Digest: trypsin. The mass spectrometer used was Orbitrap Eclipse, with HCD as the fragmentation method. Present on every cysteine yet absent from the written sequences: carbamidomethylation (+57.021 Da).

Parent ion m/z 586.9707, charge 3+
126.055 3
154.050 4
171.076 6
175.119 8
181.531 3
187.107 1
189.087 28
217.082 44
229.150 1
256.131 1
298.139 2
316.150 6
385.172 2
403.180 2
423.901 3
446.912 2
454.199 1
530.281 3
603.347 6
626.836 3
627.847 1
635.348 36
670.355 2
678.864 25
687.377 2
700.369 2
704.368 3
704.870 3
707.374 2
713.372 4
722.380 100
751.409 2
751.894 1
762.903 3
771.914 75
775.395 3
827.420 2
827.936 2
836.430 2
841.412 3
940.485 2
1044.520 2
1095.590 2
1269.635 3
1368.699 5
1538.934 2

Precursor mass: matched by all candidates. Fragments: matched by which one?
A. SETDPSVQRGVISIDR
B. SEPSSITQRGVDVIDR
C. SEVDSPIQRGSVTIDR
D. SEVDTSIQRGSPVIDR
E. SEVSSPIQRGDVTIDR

Answer: E

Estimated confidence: almost certain
Identified fragments:
722.380,y13^2
771.914,y14^2
217.082,b2
635.348,y11^2
189.087,a2
678.864,y12^2
175.119,y1
603.347,y5
316.150,b3
713.372,y13-H2O^2
626.836,y11-NH3^2
762.903,y14-H2O^2
775.395,y7
530.281,y9^2
670.355,y12-NH3^2
385.172,b4-H2O
836.430,y15^2
403.180,b4
298.139,b3-H2O
187.107,int VS